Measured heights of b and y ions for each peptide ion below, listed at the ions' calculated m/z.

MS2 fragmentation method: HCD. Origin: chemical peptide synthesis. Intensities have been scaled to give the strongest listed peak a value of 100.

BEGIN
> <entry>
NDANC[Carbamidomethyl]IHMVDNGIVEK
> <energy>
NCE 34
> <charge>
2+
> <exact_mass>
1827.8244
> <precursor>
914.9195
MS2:
147.113 62 = y1
230.077 81 = b2
276.155 75 = y2
301.114 51 = b3
375.224 94 = y3
415.157 32 = b4
488.308 16 = y4
545.329 15 = y5
571.287 12 = y10^2
575.188 42 = b5
659.372 37 = y6
671.269 23 = b12^2
688.272 6 = b6
707.844 10 = y12^2
764.866 10 = y13^2
774.399 30 = y7
800.385 13 = y14^2
825.331 64 = b7
873.468 43 = y8
956.371 42 = b8
1004.508 52 = y9
1055.440 43 = b9
1141.567 100 = y10
1170.467 28 = b10
1254.651 23 = y11
1284.510 9 = b11
1341.531 80 = b12
1414.682 11 = y12
1454.615 46 = b13
1528.725 7 = y13
1553.683 15 = b14
1682.726 5 = b15
END

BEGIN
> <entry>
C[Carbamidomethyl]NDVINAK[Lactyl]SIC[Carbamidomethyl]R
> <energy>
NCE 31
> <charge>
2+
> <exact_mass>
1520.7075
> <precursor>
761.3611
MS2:
175.119 100 = y1
448.234 8 = y3
460.735 8 = y7^2
489.176 6 = b4
787.340 5 = b7
806.419 2 = y6
987.456 1 = b8
1074.488 4 = b9
END

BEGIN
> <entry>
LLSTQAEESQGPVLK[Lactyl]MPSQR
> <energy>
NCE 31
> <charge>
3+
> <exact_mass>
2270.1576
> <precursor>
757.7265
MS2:
175.119 14 = y1
227.175 17 = b2
244.135 8 = y4^2
303.178 3 = y2
309.655 2 = y5^2
314.207 13 = b3
390.210 4 = y3
409.713 1 = y6^2
415.255 2 = b4
487.262 100 = y4
515.789 1 = y8^2
543.314 4 = b5
564.316 10 = y9^2
592.826 6 = y10^2
614.351 5 = b6
618.303 74 = y5
700.372 2 = y12^2
743.393 3 = b7
818.419 60 = y6
827.438 2 = b15^2
829.414 1 = y14^2
872.436 4 = b8
931.503 46 = y7
941.485 3 = b17^2
959.468 2 = b9
979.486 1 = y17^2
1030.571 9 = y8
1079.544 1 = y19^2
1087.527 5 = b10
1127.624 17 = y9
1144.548 16 = b11
1184.646 17 = y10
1312.704 2 = y11
1340.669 4 = b13
1399.736 1 = y12
1453.753 1 = b14
1657.821 1 = y14
END

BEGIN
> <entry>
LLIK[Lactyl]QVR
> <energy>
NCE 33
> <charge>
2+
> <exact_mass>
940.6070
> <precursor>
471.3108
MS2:
175.119 11 = y1
227.175 23 = b2
274.187 5 = y2
301.685 3 = y4^2
340.259 1 = b3
358.227 11 = y5^2
402.246 19 = y3
414.769 3 = y6^2
602.362 63 = y4
715.446 100 = y5
828.530 24 = y6
END

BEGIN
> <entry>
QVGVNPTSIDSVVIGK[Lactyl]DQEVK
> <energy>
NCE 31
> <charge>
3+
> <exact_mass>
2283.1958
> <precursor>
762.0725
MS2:
147.113 58 = y1
228.134 25 = b2
246.181 9 = y2
285.156 4 = b3
384.224 2 = b4
438.227 18 = y7^2
498.267 19 = b5
503.282 13 = y4
544.303 2 = y9^2
783.400 6 = b8
875.447 100 = y7
896.484 2 = b9
988.531 32 = y8
1087.599 44 = y9
1098.543 22 = b11
1197.611 5 = b12
END

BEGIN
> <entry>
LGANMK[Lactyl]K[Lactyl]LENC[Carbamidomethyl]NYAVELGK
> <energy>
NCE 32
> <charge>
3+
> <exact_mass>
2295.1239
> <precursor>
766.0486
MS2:
147.113 19 = y1
171.113 20 = b2
204.134 100 = y2
242.150 1 = b3
317.218 71 = y3
390.219 2 = y7^2
446.261 77 = y4
487.233 3 = b5
545.329 65 = y5
616.366 93 = y6
622.321 2 = b10^2
779.430 64 = y7
893.473 38 = y8
990.464 1 = b16^2
1027.998 1 = y16^2
1047.006 4 = b17^2
1167.546 1 = y10
1243.635 1 = b10
END

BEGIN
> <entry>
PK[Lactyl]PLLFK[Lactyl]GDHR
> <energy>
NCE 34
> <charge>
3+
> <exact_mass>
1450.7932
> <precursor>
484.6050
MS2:
156.593 5 = y2^2
175.119 57 = y1
242.617 4 = y4^2
298.176 60 = b2
312.178 100 = y2
342.675 12 = y5^2
395.229 15 = b3
416.209 4 = y6^2
484.226 49 = y4
508.313 39 = b4
529.293 15 = y8^2
577.819 4 = y9^2
621.397 17 = b5
684.342 32 = y5
768.465 5 = b6
831.411 25 = y6
944.495 16 = y7
1057.579 6 = y8
END

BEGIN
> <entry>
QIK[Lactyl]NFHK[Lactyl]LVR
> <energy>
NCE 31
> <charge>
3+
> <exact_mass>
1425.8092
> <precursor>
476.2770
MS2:
175.119 80 = y1
194.139 1 = y3^2
242.150 19 = b2
274.187 32 = y2
294.197 7 = y4^2
362.727 46 = y5^2
387.271 34 = y3
436.261 27 = y6^2
493.283 57 = y7^2
520.780 19 = b7^2
587.388 71 = y4
593.341 100 = y8^2
626.856 2 = b9^2
649.883 5 = y9^2
703.377 2 = b5
724.446 22 = y5
871.515 10 = y6
985.558 10 = y7
1040.552 8 = b7
END

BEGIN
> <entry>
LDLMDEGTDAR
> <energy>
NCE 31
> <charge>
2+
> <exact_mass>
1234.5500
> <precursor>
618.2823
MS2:
175.119 27 = y1
229.118 56 = b2
246.156 48 = y2
342.202 44 = b3
361.183 2 = y3
447.685 3 = y8^2
473.243 1 = b4
504.227 4 = y9^2
519.252 29 = y5
561.740 1 = y10^2
648.295 32 = y6
717.312 7 = b6
763.322 100 = y7
894.362 67 = y8
990.408 3 = b9
1007.446 20 = y9
1122.473 24 = y10
END

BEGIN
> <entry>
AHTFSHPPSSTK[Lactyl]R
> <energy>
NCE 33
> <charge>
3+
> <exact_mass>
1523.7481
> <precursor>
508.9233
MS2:
175.119 6 = y1
209.103 63 = b2
374.203 27 = y6^2
422.730 100 = y7^2
650.347 22 = y5
658.833 19 = y11^2
747.400 86 = y6
844.452 70 = y7
END

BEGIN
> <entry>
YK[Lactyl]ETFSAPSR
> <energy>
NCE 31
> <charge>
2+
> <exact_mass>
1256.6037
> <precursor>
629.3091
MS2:
175.119 59 = y1
262.151 5 = y2
332.674 2 = y6^2
359.204 24 = y3
364.187 58 = b2
383.198 1 = y7^2
430.241 16 = y4
493.229 18 = b3
498.737 1 = b8^2
517.273 30 = y5
547.777 10 = y9^2
594.277 16 = b4
664.341 20 = y6
765.389 47 = y7
894.432 100 = y8
1083.499 1 = b9
1094.548 6 = y9
END

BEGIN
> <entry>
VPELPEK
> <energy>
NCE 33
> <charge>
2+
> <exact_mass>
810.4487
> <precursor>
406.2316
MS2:
147.113 27 = y1
197.128 6 = b2
276.155 7 = y2
326.171 3 = b3
356.697 75 = y6^2
373.208 100 = y3
486.292 35 = y4
615.335 28 = y5
712.388 28 = y6
END